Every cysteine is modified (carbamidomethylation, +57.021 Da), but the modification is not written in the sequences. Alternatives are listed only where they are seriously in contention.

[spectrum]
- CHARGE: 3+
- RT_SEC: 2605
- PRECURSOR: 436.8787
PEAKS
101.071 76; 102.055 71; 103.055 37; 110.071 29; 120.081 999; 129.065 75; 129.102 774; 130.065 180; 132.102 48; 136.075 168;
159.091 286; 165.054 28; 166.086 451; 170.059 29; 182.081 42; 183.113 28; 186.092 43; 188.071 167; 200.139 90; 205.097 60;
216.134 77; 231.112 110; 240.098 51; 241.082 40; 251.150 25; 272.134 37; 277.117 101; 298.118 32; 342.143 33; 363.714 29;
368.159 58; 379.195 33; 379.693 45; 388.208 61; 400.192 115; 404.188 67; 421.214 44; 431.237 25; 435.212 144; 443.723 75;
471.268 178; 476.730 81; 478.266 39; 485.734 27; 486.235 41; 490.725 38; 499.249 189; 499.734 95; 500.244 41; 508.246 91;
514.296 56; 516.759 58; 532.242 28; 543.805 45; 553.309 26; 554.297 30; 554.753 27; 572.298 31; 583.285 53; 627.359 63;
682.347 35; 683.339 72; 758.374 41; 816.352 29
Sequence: AKDKEWQEQF, firm
Elemental formula: C59H85N15O19 | Calculated monoisotopic mass: 1307.6146 Da | Precursor mass error: -0.3 ppm | From protein: Protein NipSnap homolog 3A (NIPSNAP3A, Q9UFN0) | Residues: 104-113 | Organism: Homo sapiens | Neutral mass: 1307.614 Da | Residues whose order the peaks leave open: A1-K2, D3-E5
Peak annotations: 120.081 = immonium F; 166.086 = y1; 159.091 = immonium W; 435.212 = b7-NH3 2+; 277.117 = y2-NH3; 499.734 = b8-NH3 2+; 508.246 = b8 2+; 200.139 = b2; 101.071 = immonium Q; 443.723 = b7 2+; 102.055 = immonium E; 379.693 = b6 2+; 758.374 = b6; 572.298 = b5; 554.297 = b5-H2O; 183.113 = b2-NH3

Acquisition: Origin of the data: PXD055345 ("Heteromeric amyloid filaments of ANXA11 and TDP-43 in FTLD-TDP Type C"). organism=Homo sapiens. Conditions of this sample: material: prefrontal cortex, sarkosyl-insoluble filament extract; clinical group: FTLD-TDP type C; extract: sarkosyl-insoluble, chymotrypsin digest; fraction: 1. Cleavage enzyme: chymotrypsin. The mass spectrometer used was Q Exactive Plus, with HCD as the fragmentation method.